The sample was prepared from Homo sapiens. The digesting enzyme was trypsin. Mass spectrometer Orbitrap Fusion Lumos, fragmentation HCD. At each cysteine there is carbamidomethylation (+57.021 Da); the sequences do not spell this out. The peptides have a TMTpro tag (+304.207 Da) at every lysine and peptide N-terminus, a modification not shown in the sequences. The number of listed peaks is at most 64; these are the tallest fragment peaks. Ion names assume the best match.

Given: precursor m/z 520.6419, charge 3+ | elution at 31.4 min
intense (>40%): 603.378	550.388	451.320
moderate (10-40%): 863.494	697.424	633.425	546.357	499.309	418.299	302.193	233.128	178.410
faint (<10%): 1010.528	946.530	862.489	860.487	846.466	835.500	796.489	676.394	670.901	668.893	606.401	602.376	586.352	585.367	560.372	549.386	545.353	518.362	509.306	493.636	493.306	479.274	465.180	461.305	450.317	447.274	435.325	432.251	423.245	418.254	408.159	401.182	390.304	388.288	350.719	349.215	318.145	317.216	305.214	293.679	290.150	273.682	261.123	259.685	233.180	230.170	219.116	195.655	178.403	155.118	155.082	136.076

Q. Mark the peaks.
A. b3 603.378; y1 451.320; y2 550.388; b2 546.357; b1 418.299; b5 863.494; y3-CH4SO 633.425; PY-CO internal 233.128; y3 697.424; precursor-CH4SO³⁺ 499.309; a5 835.500; b3-NH3 586.352; intact tag 305.214; y4-CH4SO 796.489; a1 390.304; y4 860.487; y3-CH4SO²⁺ 317.216; b6 1010.528; PYM(+15.99) internal 408.159; imm(Y) 136.076; PY internal 261.123; y5²⁺ 479.274; GPY internal 318.145; GP internal 155.082; a2 518.362; b6-CH4SO 946.530; b5-NH3 846.466; GPYM(+15.99) internal 465.180; y3²⁺ 349.215; y5-CH4SO²⁺ 447.274; b3-H2O 585.367

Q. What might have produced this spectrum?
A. LQGPYM(+15.99)VK, probability 99%

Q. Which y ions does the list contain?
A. y1, y2, y3, y4 and y5.

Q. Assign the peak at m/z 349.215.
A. m/z 349.215 is due to y3²⁺, that is, the last 3 residues (MVK), charge 2+.